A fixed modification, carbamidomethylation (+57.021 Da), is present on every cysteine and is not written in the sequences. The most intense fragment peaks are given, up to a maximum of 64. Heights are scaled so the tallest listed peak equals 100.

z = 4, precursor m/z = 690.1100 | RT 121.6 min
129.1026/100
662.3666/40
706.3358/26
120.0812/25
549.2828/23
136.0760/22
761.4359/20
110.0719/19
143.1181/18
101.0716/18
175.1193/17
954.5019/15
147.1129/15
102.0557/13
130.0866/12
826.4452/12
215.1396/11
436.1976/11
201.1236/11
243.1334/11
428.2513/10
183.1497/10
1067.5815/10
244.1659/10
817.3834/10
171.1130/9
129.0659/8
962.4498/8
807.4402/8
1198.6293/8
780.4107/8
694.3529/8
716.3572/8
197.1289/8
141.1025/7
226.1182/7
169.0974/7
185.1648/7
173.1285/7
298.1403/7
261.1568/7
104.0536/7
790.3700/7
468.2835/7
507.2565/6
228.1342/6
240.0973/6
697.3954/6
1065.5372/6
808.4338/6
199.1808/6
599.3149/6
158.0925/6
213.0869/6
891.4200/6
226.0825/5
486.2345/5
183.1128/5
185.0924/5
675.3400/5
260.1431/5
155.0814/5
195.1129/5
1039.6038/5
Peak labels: 147.11 [y1], 261.16 [y2], 675.34 [y5], 790.37 [y6], 891.42 [y7], 962.45 [y8], 716.36 [y12^2], 780.41 [y13^2], 171.11 [b2], 697.40 [b6], 826.45 [b7], 954.50 [b8], 1067.58 [b9], 1198.63 [b10], 129.10 [y1-18], 130.09 [y1-17], 808.43 [b7-18], 143.12 [a2], 101.07 [imm(Q)], 102.06 [imm(E)], 104.05 [imm(M)]
Candidate: AVQRLEEQLMKLEVQATDREENK
Assignment confidence: very strong
Molecular formula: C115H197N35O41S
Error: -0.7 ppm
Matched intensity: 40%
Backbone bonds with an ion: 13 of 22
Protein match: DNA topoisomerase 1 (TOP1, P11387)
Protein's organism: Homo sapiens

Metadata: The sample analysed here came from Homo sapiens. Experimental condition: material: peripheral blood mononuclear cells; treatment: inflammatory stimulation; extract: nuclear proteins; method: Q Exactive LC-MS/MS. The proteins had been digested by trypsin. Fragmented using HCD.